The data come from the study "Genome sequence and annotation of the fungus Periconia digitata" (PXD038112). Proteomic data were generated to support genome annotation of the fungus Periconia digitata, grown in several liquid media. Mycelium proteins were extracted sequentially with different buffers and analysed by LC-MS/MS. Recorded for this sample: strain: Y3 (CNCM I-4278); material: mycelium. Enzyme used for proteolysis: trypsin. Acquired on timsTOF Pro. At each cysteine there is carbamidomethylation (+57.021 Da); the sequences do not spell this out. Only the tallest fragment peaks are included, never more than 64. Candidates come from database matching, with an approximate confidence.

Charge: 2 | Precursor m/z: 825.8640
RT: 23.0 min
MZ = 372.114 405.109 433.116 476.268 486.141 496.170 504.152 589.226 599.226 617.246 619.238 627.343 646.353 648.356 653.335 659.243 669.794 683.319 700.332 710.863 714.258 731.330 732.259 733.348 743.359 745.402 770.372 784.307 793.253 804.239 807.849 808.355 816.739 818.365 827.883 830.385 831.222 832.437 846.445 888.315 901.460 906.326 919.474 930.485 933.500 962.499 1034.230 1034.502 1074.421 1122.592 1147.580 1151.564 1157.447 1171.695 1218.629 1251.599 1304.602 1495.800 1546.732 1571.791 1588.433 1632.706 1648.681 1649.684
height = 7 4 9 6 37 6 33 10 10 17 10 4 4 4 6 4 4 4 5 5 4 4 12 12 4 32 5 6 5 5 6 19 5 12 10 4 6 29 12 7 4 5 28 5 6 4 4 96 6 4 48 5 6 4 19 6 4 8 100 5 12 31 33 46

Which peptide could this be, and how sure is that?
DDDSAIDSSPATESLK - 0.99

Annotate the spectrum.
y4 476.268
y6 648.356
y7 745.402
y8 832.437
y9 919.474
y10 1034.502
y11 1147.580
y12 1218.629
y13^2+ 653.335
b4 433.116
b5 504.152
b6 617.246
b7 732.259
b9 906.326
b11 1074.421
y9-H2O 901.460
b5-H2O 486.141
b6-H2O 599.226
b7-H2O 714.258
b9-H2O 888.315
b12-H2O 1157.447

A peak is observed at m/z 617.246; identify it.
The ion at m/z 617.246 is b6, corresponding to the first 6 residues (DDDSAI), charge 1+.

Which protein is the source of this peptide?
PPM-type phosphatase domain-containing protein (PDIGIT_LOCUS5684, A0A9W4UAI0), residues 150 to 165.